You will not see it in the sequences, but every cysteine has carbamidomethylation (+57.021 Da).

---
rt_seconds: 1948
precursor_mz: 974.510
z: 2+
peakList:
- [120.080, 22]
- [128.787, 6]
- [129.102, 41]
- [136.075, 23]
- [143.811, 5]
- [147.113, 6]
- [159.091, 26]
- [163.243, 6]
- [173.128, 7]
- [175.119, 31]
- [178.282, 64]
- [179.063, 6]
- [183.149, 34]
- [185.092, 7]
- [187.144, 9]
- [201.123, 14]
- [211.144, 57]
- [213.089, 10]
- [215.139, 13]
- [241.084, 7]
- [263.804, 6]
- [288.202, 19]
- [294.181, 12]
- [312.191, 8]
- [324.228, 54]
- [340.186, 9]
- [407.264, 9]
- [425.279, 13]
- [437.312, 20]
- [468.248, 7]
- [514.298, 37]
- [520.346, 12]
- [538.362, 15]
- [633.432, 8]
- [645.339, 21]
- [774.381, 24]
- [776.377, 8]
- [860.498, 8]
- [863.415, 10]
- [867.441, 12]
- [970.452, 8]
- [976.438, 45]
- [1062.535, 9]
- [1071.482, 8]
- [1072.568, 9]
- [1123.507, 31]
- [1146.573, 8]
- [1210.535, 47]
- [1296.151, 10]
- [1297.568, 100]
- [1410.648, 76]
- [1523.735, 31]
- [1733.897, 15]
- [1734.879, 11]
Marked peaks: y1+ 175.119 | y2+ 288.202 | y4+ 514.298 | y5+ 645.339 | y6+ 774.381 | y8+ 976.438 | y9+ 1123.507 | y10+ 1210.535 | y11+ 1297.568 | y12+ 1410.648 | y13+ 1523.735 | y15++ 867.441 | b2+ 215.139 | b3+ 312.191 | b4+ 425.279 | b5+ 538.362 | b3-H2O+ 294.181 | b4-H2O+ 407.264 | b5-H2O+ 520.346 | b6-H2O+ 633.432 | a2+ 187.144 | internal-LS-CO 173.128 | internal-PL-CO 183.149 | internal-LS 201.123 | internal-PL 211.144 | internal-PLL 324.228 | internal-PEI 340.186 | internal-PLLL 437.312 | immonium F 120.080
Candidates, best first:
1) LTPLLLSSFSDEMPEIR (99%)
Modified residues: none; Explained intensity: 71%; Backbone bonds with an ion: 13 of 16; Organism: Mus musculus

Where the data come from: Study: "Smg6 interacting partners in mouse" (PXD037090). The sample was taken from Mus musculus. Sample details: material: chromatoid body from testis; genotype: Smg6 germ-cell conditional knockout (Ngn3-Cre); extract: DDX4 immunoprecipitation (chromatoid body isolation). Digest: trypsin. Mass spectrometer: LTQ Orbitrap Elite. Fragmentation method: HCD.